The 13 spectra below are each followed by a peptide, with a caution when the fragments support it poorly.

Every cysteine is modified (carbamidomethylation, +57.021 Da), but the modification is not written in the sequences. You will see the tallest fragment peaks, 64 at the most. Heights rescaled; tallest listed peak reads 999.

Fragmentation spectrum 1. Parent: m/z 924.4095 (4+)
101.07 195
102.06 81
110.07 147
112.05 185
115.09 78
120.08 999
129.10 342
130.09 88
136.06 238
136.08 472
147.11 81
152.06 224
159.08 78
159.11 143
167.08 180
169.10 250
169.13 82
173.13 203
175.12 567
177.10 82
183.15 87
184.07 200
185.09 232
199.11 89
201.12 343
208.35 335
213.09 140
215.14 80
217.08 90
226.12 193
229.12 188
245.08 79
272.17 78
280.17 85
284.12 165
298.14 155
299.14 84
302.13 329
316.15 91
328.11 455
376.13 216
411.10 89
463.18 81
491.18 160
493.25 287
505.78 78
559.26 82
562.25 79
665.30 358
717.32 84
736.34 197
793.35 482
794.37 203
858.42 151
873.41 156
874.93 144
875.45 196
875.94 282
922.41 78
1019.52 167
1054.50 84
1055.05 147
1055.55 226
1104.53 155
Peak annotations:
ion	m/z
imm(E)	102.06
imm(F)	120.08
imm(Y)	136.08
y1+	175.12
int. PDD	328.11
int. PDDY	491.18
y4+	493.25
y6+	665.30
y7+	736.34
y8+	793.35
y9-H2O+	922.41
Interpretation: S(ph)TFASTIIPDDYVPPTPNNGLDDEGGFGAGDNGFR selected as M+1
Match confidence: long shot
Runners-up: STFAS(ph)TIIPDDYVPPTPNNGLDDEGGFGAGDNGFR selected as M+1 [long shot]; ST(ph)FASTIIPDDYVPPTPNNGLDDEGGFGAGDNGFR selected as M+1 [long shot]; STFAST(ph)IIPDDYVPPTPNNGLDDEGGFGAGDNGFR selected as M+1 [long shot]
Same sequence; the site is what is uncertain.

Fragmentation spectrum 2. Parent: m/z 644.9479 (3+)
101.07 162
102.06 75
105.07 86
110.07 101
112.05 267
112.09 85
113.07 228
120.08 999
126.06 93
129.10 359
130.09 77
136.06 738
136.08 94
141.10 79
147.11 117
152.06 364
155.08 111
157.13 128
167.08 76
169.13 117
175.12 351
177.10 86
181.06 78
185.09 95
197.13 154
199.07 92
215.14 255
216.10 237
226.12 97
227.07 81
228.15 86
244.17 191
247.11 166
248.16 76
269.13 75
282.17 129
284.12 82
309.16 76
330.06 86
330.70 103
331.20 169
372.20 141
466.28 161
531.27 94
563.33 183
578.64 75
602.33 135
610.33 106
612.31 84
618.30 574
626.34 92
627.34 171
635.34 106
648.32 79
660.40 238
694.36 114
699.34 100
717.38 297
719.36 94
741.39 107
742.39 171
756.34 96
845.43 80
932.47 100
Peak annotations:
ion	m/z
imm(Q)	101.07
imm(R-NH3)	112.09
imm(F)	120.08
b2-CH4SO+	155.08
y2+	247.11
int. SQR	372.20
y4+	531.27
y5+	618.30
y6+	717.38
b8-H3PO4+	756.34
y7+	845.43
y8+	932.47
Interpretation: AM(ox)T(ph)PQATGFSQVSQRPM
Match confidence: toss-up
Runners-up: AM(ox)TPQAT(ph)GFSQVSQRPM [long shot]
Same sequence; the site is what is uncertain.

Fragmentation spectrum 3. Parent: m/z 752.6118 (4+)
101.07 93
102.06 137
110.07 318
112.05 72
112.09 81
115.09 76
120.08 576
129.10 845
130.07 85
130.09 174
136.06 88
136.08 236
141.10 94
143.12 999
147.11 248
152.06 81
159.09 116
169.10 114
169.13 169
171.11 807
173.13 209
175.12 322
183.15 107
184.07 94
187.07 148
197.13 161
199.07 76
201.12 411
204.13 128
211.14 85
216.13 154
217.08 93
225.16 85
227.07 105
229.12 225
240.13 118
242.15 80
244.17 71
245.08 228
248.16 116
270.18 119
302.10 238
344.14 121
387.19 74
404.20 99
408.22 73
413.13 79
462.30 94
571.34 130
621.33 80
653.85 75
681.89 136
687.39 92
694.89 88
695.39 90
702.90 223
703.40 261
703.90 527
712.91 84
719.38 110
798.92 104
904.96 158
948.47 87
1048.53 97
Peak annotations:
ion	m/z
imm(E)	102.06
imm(H)	110.07
y1-H2O+	129.10
y1-NH3+	130.09
a2+	143.12
y1+	147.11
b2+	171.11
y2+	248.16
b3+	270.18
int. DEG	302.10
int. EGIS	387.19
y4+	462.30
y14-H3PO4++	798.92
y16-H3PO4++	904.96
y17-H3PO4++	948.47
y19-H3PO4++	1048.53
Interpretation: AVVEDEGISLSPDS(ph)PKKTEHTEDLTTK selected as M+1
Match confidence: toss-up
Runners-up: AVVEDEGISLSPDSPKKT(ph)EHTEDLTTK selected as M+1 [long shot]; AVVEDEGISLSPDSPKKTEHT(ph)EDLTTK selected as M+1 [long shot]
Same sequence; the site is what is uncertain.

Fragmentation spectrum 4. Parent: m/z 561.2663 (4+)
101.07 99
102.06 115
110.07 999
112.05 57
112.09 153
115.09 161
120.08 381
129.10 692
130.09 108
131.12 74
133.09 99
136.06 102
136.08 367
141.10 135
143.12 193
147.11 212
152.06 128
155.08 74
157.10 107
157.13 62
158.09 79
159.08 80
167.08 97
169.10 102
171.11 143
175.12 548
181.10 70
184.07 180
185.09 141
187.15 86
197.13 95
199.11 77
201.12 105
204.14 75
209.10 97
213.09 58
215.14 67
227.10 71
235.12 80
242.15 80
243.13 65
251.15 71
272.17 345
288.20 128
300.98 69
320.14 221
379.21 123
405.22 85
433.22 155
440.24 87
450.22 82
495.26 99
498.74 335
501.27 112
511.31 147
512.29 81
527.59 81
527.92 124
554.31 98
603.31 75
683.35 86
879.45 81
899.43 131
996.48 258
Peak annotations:
ion	m/z
imm(Q)	101.07
imm(E)	102.06
imm(H)	110.07
imm(R-NH3)	112.09
y1-NH3+	158.09
y1+	175.12
b2+	242.15
y2+	288.20
b3+	379.21
y7++	450.22
y8++	498.74
y4+	554.31
y5+	683.35
y7+	899.43
y8+	996.48
Interpretation: LQHPSAAS(ph)TSALPSEEHELR selected as M+2
Match confidence: long shot
Runners-up: LQHPSAASTS(ph)ALPSEEHELR selected as M+2 [long shot]; LQHPS(ph)AASTSALPSEEHELR selected as M+2 [long shot]; LQHPSAAST(ph)SALPSEEHELR selected as M+2 [long shot]
Same sequence; the site is what is uncertain.

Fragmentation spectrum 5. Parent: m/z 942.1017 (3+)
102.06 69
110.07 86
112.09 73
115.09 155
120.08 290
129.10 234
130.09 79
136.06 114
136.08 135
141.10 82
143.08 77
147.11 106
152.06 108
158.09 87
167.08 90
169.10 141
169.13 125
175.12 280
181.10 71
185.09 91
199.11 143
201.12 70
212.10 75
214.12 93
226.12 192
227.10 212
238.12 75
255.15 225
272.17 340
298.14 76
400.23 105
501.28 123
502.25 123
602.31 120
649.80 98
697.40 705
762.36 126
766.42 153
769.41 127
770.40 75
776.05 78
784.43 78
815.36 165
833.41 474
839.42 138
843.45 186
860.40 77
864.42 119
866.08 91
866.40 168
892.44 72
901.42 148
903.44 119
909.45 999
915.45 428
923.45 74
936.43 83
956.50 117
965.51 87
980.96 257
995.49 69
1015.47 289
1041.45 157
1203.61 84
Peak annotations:
ion	m/z
imm(E)	102.06
imm(R-NH3)	112.09
y1-NH3+	158.09
y1+	175.12
int. EP-CO	199.11
a2+	201.12
int. PQ	226.12
int. EP	227.10
y2-NH3+	255.15
y2+	272.17
y3+	400.23
y4+	501.28
y11-H3PO4++	602.31
b11++	649.80
y6+	697.40
b13++	762.36
y7-H3PO4+	766.42
b7+	815.36
y15-H3PO4++	843.45
y15++	892.44
precursor-H3PO4+++	909.45
b16++	923.45
precursor-NH3+++	936.43
y17-H3PO4++	956.50
b17++	980.96
b18-H3PO4++	1015.47
b9+	1041.45
y11-H3PO4+	1203.61
Interpretation: IDGDREEPETRPQPPQDS(ph)PVTQPR
Match confidence: very likely

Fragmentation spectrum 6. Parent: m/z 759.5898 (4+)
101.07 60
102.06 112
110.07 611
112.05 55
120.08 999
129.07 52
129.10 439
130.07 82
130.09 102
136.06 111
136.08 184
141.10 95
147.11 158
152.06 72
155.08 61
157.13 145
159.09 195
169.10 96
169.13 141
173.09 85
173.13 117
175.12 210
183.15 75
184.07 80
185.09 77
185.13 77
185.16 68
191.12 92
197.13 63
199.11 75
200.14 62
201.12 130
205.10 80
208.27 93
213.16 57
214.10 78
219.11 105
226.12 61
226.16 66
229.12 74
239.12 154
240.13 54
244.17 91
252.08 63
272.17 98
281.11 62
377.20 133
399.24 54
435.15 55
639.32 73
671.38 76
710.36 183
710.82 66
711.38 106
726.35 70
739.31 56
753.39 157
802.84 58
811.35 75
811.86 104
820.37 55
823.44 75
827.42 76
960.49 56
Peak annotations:
ion	m/z
imm(Q)	101.07
imm(H)	110.07
imm(F)	120.08
y1-H2O+	129.10
y1-NH3+	130.09
y1+	147.11
b2+	239.12
y6+	671.38
b15-H3PO4++	811.35
b15-H3PO4++ M+1	811.86
y8-H2O+	827.42
y9+	960.49
Interpretation: HTAS(ph)FNTADQHNLSDPVTGDSSPSRPSK selected as M+2
Match confidence: long shot
Runners-up: HTASFNTADQHNLS(ph)DPVTGDSSPSRPSK selected as M+2 [long shot]; HTASFNT(ph)ADQHNLSDPVTGDSSPSRPSK selected as M+2 [long shot]
Same sequence; the site is what is uncertain.

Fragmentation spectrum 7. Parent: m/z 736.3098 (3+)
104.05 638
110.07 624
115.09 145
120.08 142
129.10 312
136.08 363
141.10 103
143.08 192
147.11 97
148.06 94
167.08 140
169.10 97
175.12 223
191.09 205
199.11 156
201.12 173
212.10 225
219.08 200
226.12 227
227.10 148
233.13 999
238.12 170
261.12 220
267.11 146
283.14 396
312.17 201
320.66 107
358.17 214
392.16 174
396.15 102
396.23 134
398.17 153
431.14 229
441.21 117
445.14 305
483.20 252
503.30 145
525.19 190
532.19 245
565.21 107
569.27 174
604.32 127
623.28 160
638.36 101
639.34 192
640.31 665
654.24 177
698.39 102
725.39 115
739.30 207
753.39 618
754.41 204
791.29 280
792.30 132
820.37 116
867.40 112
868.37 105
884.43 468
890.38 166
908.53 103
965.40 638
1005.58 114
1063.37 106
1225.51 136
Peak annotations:
ion	m/z
imm(M)	104.05
imm(H)	110.07
imm(Y)	136.08
int. PE-CO	199.11
y4-H2O++	212.10
b2-NH3+	226.12
int. PE	227.10
int. PY-CO	233.13
int. PY	261.12
int. EH	267.11
int. PNA	283.14
y3+	312.17
b6++	320.66
b3+	358.17
int. MPY	392.16
int. PNAI	396.23
int. DPNA	398.17
y4+	441.21
y9-H3PO4++	483.20
y9++	532.19
b5+	569.27
b6-NH3+	623.28
b6+	640.31
a7+	725.39
y7-H3PO4+	739.30
b7+	753.39
b8-NH3+	867.40
b8+	884.43
y9-H3PO4+	965.40
y9+	1063.37
y11-H3PO4+	1225.51
Interpretation: KNDPNAIMPYPES(ph)NDEHVG
Match confidence: near certain

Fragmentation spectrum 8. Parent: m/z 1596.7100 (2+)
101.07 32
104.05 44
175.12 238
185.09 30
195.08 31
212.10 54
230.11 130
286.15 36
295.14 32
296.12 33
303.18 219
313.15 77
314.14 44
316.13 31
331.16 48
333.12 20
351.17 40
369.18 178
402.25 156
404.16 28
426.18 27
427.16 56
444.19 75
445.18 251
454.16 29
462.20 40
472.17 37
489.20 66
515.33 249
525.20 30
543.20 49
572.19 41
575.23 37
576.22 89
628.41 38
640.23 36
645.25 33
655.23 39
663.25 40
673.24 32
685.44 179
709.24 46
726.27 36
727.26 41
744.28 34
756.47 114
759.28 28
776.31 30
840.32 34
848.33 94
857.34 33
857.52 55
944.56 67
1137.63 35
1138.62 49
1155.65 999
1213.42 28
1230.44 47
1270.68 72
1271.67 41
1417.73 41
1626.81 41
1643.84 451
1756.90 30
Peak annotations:
ion	m/z
a1+	101.07
imm(M)	104.05
y1+	175.12
b2-H2O+	212.10
b2+	230.11
y2-NH3+	286.15
y2+	303.18
b3-H2O+	313.15
b3-NH3+	314.14
b3+	331.16
y3+	402.25
int. MSNA	404.16
b4-H2O+	444.19
b4-NH3+	445.18
b4+	462.20
int. PEFD	489.20
y4+	515.33
b5-H2O+	575.23
b5-NH3+	576.22
y5+	628.41
b6-NH3+	663.25
y6+	685.44
y7+	756.47
b7-H2O+	776.31
b8-NH3+	848.33
y8+	857.52
y9+	944.56
y11-H2O+	1137.63
y11-NH3+	1138.62
y11+	1155.65
y12+	1270.68
y13+	1417.73
y15-NH3+	1626.81
y15+	1643.84
Interpretation: QTTMMSNASDDT(ph)AIPEFDPNSTAGILVQR selected as M+2
Match confidence: toss-up
Runners-up: QTTMMSNAS(ph)DDTAIPEFDPNSTAGILVQR selected as M+2 [toss-up]
Same sequence; the site is what is uncertain.

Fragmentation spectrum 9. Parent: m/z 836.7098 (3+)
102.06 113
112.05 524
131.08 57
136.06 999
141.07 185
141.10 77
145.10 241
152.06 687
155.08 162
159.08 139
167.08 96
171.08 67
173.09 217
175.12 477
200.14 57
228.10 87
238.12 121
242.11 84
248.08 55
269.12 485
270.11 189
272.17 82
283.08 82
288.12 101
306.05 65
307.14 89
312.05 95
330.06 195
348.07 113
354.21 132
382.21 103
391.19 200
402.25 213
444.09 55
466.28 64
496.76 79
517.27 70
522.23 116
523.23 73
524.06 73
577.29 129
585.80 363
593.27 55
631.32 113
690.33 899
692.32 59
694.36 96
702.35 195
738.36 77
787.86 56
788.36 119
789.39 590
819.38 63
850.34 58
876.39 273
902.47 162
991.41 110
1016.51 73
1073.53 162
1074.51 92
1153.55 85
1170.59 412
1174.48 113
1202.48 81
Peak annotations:
ion	m/z
a2+	145.10
b2-H2O+	155.08
b2+	173.09
y1+	175.12
b3-H2O+	242.11
int. PGN	269.12
int. PGNL	382.21
y3+	402.25
y4+	517.27
y11-NH3++	577.29
y11++	585.80
y5+	631.32
y6+	702.35
y7+	789.39
y8+	902.47
y9+	1016.51
y10+	1073.53
y11-NH3+	1153.55
y11+	1170.59
Interpretation: TASTNGANGASAS(ph)PAPGNLSANDNIR
Match confidence: toss-up
Runners-up: TAS(ph)TNGANGASASPAPGNLSANDNIR [long shot]; TASTNGANGAS(ph)ASPAPGNLSANDNIR [long shot]; TAST(ph)NGANGASASPAPGNLSANDNIR [long shot]
Same sequence; the site is what is uncertain.

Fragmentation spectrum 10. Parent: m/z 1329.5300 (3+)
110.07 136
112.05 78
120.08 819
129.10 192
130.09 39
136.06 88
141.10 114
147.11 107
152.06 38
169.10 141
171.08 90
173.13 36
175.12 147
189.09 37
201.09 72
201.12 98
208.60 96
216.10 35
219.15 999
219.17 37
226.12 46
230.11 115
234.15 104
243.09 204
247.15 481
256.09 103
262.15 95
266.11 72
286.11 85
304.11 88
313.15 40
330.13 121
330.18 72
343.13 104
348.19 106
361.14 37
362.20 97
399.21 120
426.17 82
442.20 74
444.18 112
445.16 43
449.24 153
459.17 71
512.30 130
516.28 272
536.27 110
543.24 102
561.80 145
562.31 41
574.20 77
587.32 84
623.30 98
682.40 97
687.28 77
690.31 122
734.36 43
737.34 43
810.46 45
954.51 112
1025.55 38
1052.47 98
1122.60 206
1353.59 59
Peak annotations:
ion	m/z
imm(H)	110.07
imm(F)	120.08
y1-H2O+	129.10
y1-NH3+	130.09
y1+	147.11
int. TS-H2O	171.08
int. VT-CO	173.13
int. TS	189.09
int. VT	201.12
int. SGA	216.10
a2+	219.15
y2+	234.15
b2+	247.15
int. TSD-H2O	286.11
int. TSD	304.11
b3-H2O+	330.18
b3+	348.19
int. TSDG	361.14
y4+	362.20
y5+	449.24
int. DDEV	459.17
y6+	536.27
y7+	623.30
b7-H2O+	690.31
y8+	737.34
b10+	1052.47
Interpretation: FVTSDGTVNMQDSAIDDEVHMSGDEGDNS(ph)NNSSSGASK selected as M+2
Match confidence: long shot
Runners-up: FVTSDGTVNMQDSAIDDEVHMS(ph)GDEGDNSNNSSSGASK selected as M+2 [long shot]; FVTSDGTVNMQDS(ph)AIDDEVHMSGDEGDNSNNSSSGASK selected as M+2 [long shot]; FVTSDGT(ph)VNMQDSAIDDEVHMSGDEGDNSNNSSSGASK selected as M+2 [long shot]
Same sequence; the site is what is uncertain.

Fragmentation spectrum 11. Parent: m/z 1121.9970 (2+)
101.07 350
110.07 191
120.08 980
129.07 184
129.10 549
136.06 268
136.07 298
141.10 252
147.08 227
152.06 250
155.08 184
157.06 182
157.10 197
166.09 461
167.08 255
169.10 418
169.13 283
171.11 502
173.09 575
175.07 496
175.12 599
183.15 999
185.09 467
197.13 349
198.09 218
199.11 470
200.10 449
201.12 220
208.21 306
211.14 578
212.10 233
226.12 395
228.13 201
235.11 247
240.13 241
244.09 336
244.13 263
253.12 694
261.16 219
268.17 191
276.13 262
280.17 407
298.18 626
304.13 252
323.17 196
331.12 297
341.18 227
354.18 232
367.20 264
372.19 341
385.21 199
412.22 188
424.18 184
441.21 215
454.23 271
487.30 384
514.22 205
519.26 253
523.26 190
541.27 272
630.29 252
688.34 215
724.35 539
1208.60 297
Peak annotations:
ion	m/z
imm(Q)	101.07
imm(F)	120.08
b2-H2O+	155.08
y1+	166.09
b2+	173.09
b3-H2O+	226.12
y2-H2O+	235.11
b3+	244.13
y2+	253.12
int. SPI-H2O	280.17
int. SPI	298.18
b4-H2O+	354.18
b4+	372.19
int. SPIS	385.21
y5+	514.22
b5+	519.26
b7-NH3+	688.34
y7+	724.35
Interpretation: TAAQFSVS(ph)PSTFQSPISSSSF
Match confidence: toss-up
Runners-up: TAAQFSVSPSTFQS(ph)PISSSSF [long shot]; TAAQFSVSPS(ph)TFQSPISSSSF [long shot]
Same sequence; the site is what is uncertain.

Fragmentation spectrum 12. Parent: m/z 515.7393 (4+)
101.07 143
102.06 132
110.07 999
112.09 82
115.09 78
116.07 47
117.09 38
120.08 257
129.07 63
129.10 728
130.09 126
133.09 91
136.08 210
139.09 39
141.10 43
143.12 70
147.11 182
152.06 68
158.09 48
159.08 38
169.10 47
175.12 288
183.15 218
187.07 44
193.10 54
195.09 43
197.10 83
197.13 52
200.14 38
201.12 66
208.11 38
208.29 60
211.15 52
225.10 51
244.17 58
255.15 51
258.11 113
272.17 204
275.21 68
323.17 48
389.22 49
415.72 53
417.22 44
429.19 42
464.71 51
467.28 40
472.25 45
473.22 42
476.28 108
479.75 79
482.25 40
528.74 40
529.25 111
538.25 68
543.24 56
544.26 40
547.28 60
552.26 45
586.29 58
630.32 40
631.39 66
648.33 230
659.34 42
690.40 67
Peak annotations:
ion	m/z
imm(H)	110.07
imm(R-NH3)	112.09
y1-H2O+	129.10
y1-NH3+	130.09
y1+	147.11
b2-NH3+	197.10
y2-H2O+	200.14
y2-NH3+	201.12
y5+	389.22
y6-H2O+	472.25
y7+	547.28
b11-H3PO4++	552.26
y8-H2O+	630.32
y8+	648.33
Interpretation: GRPSSSHTS(ph)SHPITGTGGGAK selected as M+1
Match confidence: long shot
Runners-up: GRPSSSHTSS(ph)HPITGTGGGAK selected as M+1 [long shot]; GRPSSS(ph)HTSSHPITGTGGGAK selected as M+1 [long shot]; GRPSSSHT(ph)SSHPITGTGGGAK selected as M+1 [long shot]
Same sequence; the site is what is uncertain.

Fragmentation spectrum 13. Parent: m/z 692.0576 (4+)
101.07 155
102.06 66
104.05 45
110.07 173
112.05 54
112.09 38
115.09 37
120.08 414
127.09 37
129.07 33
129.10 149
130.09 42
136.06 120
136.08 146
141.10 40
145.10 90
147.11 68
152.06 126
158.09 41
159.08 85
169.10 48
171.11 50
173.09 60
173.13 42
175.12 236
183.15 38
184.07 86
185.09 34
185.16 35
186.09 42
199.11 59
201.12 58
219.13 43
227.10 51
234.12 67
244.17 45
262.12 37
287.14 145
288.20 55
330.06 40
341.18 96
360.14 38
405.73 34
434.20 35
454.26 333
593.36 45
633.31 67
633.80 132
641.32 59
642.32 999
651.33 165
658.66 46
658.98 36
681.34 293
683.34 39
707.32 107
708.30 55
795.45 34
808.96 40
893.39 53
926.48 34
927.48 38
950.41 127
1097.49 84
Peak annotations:
ion	m/z
imm(Q)	101.07
imm(H)	110.07
imm(R-NH3)	112.09
imm(F)	120.08
a2+	145.10
y1-NH3+	158.09
b2+	173.09
y1+	175.12
int. GGF	262.12
b3+	287.14
y6++	341.18
b4+	434.20
y6+	681.34
b13++	707.32
Interpretation: TANFLS(ph)GSSRPQSS(ph)GGFGAIPTNHGR selected as M+2
Match confidence: long shot
Runners-up: TANFLS(ph)GSSRPQS(ph)SGGFGAIPTNHGR selected as M+2 [long shot]; TANFLSGSSRPQS(ph)S(ph)GGFGAIPTNHGR selected as M+2 [long shot]; TANFLSGSS(ph)RPQSS(ph)GGFGAIPTNHGR selected as M+2 [long shot]
Same sequence; the site is what is uncertain.

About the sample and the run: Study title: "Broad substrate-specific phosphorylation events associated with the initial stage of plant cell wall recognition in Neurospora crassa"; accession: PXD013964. Sample: Neurospora crassa. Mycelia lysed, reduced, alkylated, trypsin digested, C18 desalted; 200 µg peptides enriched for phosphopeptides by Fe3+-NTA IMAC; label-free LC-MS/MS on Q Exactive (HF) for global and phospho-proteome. The peptides result from digestion with trypsin.